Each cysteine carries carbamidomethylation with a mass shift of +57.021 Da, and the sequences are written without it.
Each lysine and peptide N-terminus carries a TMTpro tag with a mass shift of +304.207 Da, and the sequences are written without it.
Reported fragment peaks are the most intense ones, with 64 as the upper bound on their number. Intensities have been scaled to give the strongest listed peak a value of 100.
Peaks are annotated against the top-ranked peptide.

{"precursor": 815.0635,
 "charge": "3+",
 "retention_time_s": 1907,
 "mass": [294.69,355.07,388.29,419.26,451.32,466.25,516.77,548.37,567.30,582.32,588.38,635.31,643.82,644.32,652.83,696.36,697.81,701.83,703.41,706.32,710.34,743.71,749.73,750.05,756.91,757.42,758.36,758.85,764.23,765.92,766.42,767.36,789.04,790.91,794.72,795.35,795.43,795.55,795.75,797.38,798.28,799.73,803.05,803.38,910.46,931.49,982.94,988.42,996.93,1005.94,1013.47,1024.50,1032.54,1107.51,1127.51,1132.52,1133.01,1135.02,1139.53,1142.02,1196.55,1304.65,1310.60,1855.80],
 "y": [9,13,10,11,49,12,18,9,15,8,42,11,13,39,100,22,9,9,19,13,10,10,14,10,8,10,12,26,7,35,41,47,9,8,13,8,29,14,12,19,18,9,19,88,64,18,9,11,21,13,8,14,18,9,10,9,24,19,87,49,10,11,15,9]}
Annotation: y9++ 652.83, b7 1139.53, b5 910.46, y1 451.32, y11++ 767.36, y2 588.38, y9-NH3++ 644.32, b4 795.43, y11-NH3++ 758.85, b3 696.36, b15++ 996.93, y3 703.41, y6++ 516.77, y5 931.49, y6 1032.54, b9 1310.60, y7++ 567.30, b6 1024.50, y9-H2O++ 643.82, y11-H2O++ 758.36, y5++ 466.25, b15-NH3++ 988.42, b1 419.26, y9 1304.65, b8 1196.55, y10++ 710.34, b14 1855.80, y2++ 294.69, y10-NH3++ 701.83, b2 582.32
Rank 1: NYNVDNDGNTTNNDHK
P(correct): 0.99
Chemical formula: C88[13C]14H157N27[15N]4O38 | Theoretical neutral mass: 2442.1657 Da | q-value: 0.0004 | From protein: Uncharacterized protein (PF3D7_0909600, Q8I356) | Residues: 317-332 | Observed mass: 2442.169 Da | Order taken from the database: none

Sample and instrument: The sample under study is from Plasmodium falciparum 3D7. Recorded for this sample: strain: 3D7; material: schizonts; treatment: compound 2 for 2 h then washout for 15 min; extract: phosphopeptides (SMOAC TiO2 and Fe-NTA), high pH reversed-phase fraction; tmt mix: PKG-GFP control, pkg T695A and pkg T695E lines (rapamycin treated), 3 biological x 2 technical replicates; fraction: 4. Protease: trypsin. Instrument: Orbitrap Eclipse, CID.